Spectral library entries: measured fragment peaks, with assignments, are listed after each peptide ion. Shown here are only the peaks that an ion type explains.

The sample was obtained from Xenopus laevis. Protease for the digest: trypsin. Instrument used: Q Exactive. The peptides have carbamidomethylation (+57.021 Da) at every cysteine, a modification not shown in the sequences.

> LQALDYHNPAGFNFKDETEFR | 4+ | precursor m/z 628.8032
-----
175.119 -> 664 [y1]
185.128 -> 155 [int. AL]
212.103 -> 133 [int. NP]
225.123 -> 379 [b2-NH3]
226.119 -> 159 [y3^2+]
242.149 -> 583 [b2]
245.076 -> 129 [int. DE]
252.109 -> 441 [int. HN]
300.155 -> 208 [int. ALD]
301.129 -> 295 [int. YH]
305.160 -> 198 [y2-NH3]
313.185 -> 168 [b3]
322.187 -> 915 [y2]
415.172 -> 155 [int. YHN]
416.158 -> 198 [int. DYH]
463.220 -> 108 [int. ALDY]
552.284 -> 290 [y4]
681.320 -> 584 [y5]
779.372 -> 274 [y13^2+]
796.346 -> 1000 [y6]
824.380 -> 140 [b7-NH3]
924.447 -> 424 [y7]
1071.508 -> 234 [y8]
1169.532 -> 107 [b20^2+]
1185.558 -> 208 [y9]
1389.639 -> 119 [y11]
1557.743 -> 203 [y13]
-----
Chance of being right: 0.99

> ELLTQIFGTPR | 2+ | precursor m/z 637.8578
-----
101.071 -> 107 [immonium Q]
102.055 -> 62 [a1]
120.081 -> 1000 [immonium F]
175.119 -> 88 [y1]
215.139 -> 231 [a2]
225.123 -> 42 [b2-H2O]
243.134 -> 103 [b2]
255.146 -> 32 [y2-NH3]
272.172 -> 48 [y2]
430.239 -> 45 [y4]
577.310 -> 98 [y5]
690.392 -> 45 [y6]
818.452 -> 25 [y7]
-----
Chance of being right: 0.99

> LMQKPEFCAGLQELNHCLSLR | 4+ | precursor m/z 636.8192
-----
175.119 -> 805 [y1]
217.137 -> 1000 [a2]
242.150 -> 120 [int. AGL]
245.130 -> 102 [b2]
288.203 -> 114 [y2]
289.097 -> 283 [int. CAG]
299.172 -> 149 [int. GLQ]
374.171 -> 281 [int. PEF]
375.235 -> 327 [y3]
488.317 -> 208 [y4]
648.346 -> 549 [y5]
720.378 -> 95 [y12^2+]
767.393 -> 110 [y19^3+]
785.410 -> 429 [y6]
899.451 -> 492 [y7]
900.443 -> 127 [y15-H2O^2+]
1012.534 -> 140 [y8]
1013.538 -> 148 [y8 isotope]
1141.563 -> 276 [y9]
1269.645 -> 122 [y10]
-----
Chance of being right: 0.99